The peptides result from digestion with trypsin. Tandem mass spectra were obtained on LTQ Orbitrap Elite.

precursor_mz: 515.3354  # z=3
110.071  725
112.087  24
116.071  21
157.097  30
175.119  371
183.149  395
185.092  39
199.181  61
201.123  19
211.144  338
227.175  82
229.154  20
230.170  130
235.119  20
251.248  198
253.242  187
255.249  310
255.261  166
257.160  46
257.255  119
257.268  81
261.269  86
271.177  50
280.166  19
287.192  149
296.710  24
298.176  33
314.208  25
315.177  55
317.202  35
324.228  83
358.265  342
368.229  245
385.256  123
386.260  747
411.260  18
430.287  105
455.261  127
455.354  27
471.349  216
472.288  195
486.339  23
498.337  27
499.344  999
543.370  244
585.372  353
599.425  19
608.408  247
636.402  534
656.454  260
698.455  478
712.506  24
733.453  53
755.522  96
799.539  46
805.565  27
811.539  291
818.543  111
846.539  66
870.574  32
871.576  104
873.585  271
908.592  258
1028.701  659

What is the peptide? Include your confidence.
1) (+229.16)-GVLHPLIISPIR - 0.99

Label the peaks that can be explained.
110.071 = imm. H, 112.087 = imm. R-NH3, 157.097 = int. SP-CO, 175.119 = y1, 183.149 = int. PL-CO, 185.092 = int. SP, 199.181 = int. LI-CO, 201.123 = int. IS, 211.144 = int. PL, 227.175 = int. LI, 230.170 = whole tag, 235.119 = int. HP, 271.177 = y2-NH3, 280.166 = int. ISP-H2O, 287.192 = b1, 298.176 = int. ISP, 314.208 = int. IIS, 324.228 = int. PLI, 358.265 = a2, 368.229 = y3-NH3, 385.256 = y3, 386.260 = b2, 411.260 = int. IISP, 455.261 = y4-NH3, 471.349 = a3, 472.288 = y4, 499.344 = b3, 585.372 = y5, 608.408 = a4, 636.402 = b4, 698.455 = y6, 733.453 = b5, 811.539 = y7, 818.543 = a6, 846.539 = b6, 908.592 = y8
Looks chimeric with: (+229.16)-SLILVVR, charge 2, m/z 514.86; its peaks: 430.287 = b2, 486.339 = y4, 543.370 = b3, 599.425 = y5, 656.454 = b4, 712.506 = y6, 755.522 = b5